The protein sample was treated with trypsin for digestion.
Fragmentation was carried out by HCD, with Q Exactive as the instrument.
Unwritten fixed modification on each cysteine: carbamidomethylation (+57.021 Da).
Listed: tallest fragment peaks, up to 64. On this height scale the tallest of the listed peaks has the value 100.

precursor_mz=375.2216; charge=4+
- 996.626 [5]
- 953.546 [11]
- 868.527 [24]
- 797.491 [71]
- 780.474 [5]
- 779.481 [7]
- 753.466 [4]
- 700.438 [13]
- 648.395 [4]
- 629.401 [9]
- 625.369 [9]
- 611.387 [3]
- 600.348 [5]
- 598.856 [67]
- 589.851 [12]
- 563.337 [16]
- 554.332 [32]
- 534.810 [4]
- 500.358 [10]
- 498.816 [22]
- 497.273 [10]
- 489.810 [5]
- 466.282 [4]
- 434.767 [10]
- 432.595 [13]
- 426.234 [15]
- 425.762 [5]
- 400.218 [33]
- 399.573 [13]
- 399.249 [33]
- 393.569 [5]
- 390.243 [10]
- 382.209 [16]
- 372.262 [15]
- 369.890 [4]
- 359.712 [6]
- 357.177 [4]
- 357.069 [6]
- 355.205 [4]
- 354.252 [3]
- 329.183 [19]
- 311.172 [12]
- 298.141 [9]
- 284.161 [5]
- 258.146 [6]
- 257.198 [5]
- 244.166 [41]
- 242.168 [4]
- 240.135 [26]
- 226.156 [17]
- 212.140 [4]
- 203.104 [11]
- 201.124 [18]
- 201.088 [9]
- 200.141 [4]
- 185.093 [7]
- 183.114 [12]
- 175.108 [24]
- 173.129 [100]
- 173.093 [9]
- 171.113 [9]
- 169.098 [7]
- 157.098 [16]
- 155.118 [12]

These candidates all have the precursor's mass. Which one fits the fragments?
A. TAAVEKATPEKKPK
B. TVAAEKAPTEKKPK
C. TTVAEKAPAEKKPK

Final answer: C, TTVAEKAPAEKKPK.

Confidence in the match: high, 99%
Fragment annotation:
  169.10 internal AP
  171.11 internal VA
  173.09 internal AE-CO
  173.13 internal TV-CO
  175.11 a(2)
  183.11 internal TV-H2O
  185.09 b(2)-H2O
  200.14 internal KA
  201.09 internal AE
  201.12 internal TV
  203.10 b(2)
  226.16 y(2)-H2O
  240.14 internal APA
  242.17 y(4)-NH3 2+
  244.17 y(2)
  257.20 internal KK
  258.15 internal EK
  284.16 b(3)-H2O
  298.14 internal PAE
  311.17 internal AEK-H2O
  329.18 internal AEK
  354.25 y(3)-H2O
  372.26 y(3)
  390.24 y(7)-H2O 2+
  399.25 y(7) 2+
  399.57 y(11) 3+
  400.22 internal AEKA
  425.76 y(8)-H2O 2+
  426.23 b(9)-H2O 2+
  432.60 y(12) 3+
  434.77 y(8) 2+
  466.28 y(13) 3+
  489.81 y(9)-H2O 2+
  498.82 y(9) 2+
  500.36 y(4)
  554.33 y(10)-H2O 2+
  563.34 y(10) 2+
  589.85 y(11)-H2O 2+
  598.86 y(11) 2+
  611.39 y(5)-H2O
  629.40 y(5)
  648.40 y(12) 2+
  700.44 y(6)
  779.48 y(7)-H2O
  797.49 y(7)
  868.53 y(8)
  996.63 y(9)